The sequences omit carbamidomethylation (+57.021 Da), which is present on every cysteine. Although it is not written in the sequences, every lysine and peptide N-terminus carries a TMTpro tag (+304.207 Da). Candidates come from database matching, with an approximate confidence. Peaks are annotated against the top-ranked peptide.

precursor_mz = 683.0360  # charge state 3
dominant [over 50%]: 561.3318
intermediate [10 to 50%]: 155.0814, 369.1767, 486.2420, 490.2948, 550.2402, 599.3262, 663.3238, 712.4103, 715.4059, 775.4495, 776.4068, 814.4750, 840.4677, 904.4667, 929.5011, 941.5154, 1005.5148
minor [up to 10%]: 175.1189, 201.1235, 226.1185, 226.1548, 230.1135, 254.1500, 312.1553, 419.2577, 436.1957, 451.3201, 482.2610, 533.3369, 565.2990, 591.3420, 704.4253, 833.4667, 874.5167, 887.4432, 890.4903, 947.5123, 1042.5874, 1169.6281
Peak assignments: y1 at 175.1189; y3 at 436.1957; y4 at 550.2402; y5 at 663.3238; y6 at 776.4068; y7 at 904.4667; y8 at 1005.5148; b1 at 419.2577; b2 at 490.2948; b3 at 561.3318; b5 at 715.4059; b6 at 814.4750; b7 at 929.5011; b8 at 1042.5874; y4-CH4SO at 486.2420; y5-CH4SO at 599.3262; y6-CH4SO at 712.4103; y7-CH4SO at 840.4677; y7-NH3 at 887.4432; y8-CH4SO at 941.5154; y10-CH4SO at 1169.6281; a3 at 533.3369; internal PG at 155.0814; internal APG at 226.1185; internal TQ at 230.1135; internal PGV at 254.1500; internal PGVD at 369.1767; internal PGVDL at 482.2610
Likeliest peptide: NAAPGVDLTQLLNNM(+15.99)R [almost certain]
PTMs: oxidation on M15; Formula: C80[13C]7H148N24[15N]2O28S; Precursor error: +0.4 ppm; Share of listed intensity explained: 85%; Residues whose order the peaks leave open: P4-G5, N14-M15

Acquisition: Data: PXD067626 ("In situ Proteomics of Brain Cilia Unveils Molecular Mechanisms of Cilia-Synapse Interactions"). The origin of the sample is Mus musculus. Proteolysis: trypsin. The experiment used HCD for fragmentation.